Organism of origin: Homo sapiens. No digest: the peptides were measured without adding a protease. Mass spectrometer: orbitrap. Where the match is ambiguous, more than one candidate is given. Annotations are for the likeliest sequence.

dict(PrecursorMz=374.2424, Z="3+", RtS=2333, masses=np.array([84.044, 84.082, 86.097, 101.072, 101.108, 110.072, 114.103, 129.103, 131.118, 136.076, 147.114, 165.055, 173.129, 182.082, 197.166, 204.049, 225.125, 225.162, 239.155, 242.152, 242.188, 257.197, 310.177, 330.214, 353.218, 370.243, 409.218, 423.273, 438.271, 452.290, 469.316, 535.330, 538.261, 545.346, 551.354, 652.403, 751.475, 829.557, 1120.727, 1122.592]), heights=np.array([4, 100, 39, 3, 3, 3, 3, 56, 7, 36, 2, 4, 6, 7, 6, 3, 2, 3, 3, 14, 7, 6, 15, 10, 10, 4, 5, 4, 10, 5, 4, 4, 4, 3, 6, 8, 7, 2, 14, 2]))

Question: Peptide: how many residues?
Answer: 9 residues.

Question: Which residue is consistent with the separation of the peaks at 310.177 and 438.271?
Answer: Observed difference: 128.094. Matching residue: lysine (K). Residue mass: 128.095.

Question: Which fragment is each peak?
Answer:
- 182.082: y1+ +Y
- 310.177: y2+ +K
- 438.271: y3+ +K
- 551.354: y4+ +L
- 652.403: y5+ +T
- 751.475: y6+ +V
- 242.188: b2+ +KL
- 370.243: b3+ +Q
- 469.316: b4+ +V
- 225.162: b2-NH3+
- 353.218: b3-NH3+
- 452.290: b4-NH3+
- 101.108: a1+
- 84.044: immonium Q-NH3
- 84.082: immonium K-NH3
- 86.097: immonium L/I
- 101.072: immonium Q
- 136.076: immonium Y

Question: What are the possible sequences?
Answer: KLQVTLKKY (99%)

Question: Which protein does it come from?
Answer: Vezatin (VEZT, Q9HBM0), residues 192 to 200.

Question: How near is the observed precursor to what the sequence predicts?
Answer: The computed m/z is 374.2411; the error is therefore +3.4 ppm.

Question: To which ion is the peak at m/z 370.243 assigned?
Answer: At m/z 370.243 the ion is b3+, which denotes the first 3 residues (KLQ), charge 1+.